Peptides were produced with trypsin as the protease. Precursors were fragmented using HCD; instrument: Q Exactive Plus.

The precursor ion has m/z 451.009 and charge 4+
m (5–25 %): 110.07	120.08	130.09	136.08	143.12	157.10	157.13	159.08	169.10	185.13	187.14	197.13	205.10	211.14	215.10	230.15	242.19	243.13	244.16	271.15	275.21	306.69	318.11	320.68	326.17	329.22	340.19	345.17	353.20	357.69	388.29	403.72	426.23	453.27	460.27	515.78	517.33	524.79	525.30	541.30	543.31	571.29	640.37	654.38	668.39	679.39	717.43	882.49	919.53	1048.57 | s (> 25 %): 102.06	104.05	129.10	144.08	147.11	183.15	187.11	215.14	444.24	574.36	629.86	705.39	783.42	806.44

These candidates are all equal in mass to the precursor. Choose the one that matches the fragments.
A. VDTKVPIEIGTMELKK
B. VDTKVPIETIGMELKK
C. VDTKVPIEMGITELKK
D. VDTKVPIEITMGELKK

The answer is D.

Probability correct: 99%
Peaks accounted for: y1 +K 147.11, y2 +K 275.21, y3 +L 388.29, y4 +E 517.33, y5 +G 574.36, y6 +M 705.39, y6^2+ 353.20, y7 +T 806.44, y7^2+ 403.72, y8 +I 919.53, y8^2+ 460.27, y9 +E 1048.57, y9^2+ 524.79, y11^2+ +PI 629.86, y12^2+ +V 679.39, b2 +VD 215.10, b4 +TK 444.24, b5 +V 543.31, b6 +P 640.37, b6^2+ 320.68, b8 +IE 882.49, y1-18 129.10, y1-17 130.09, y9-18^2+ 515.78, b4-18 426.23, b5-18 525.30, a2 187.11, int PI-28 183.15, int IT-28 187.14, int VP 197.13, int PI 211.14, int IT 215.14, int TK 230.15, int LK 242.19, int IE 243.13, int MGE 318.11, int TKV 329.22, int PIE 340.19, int DTK 345.17, int PIEI 453.27, immonium E 102.06, immonium M 104.05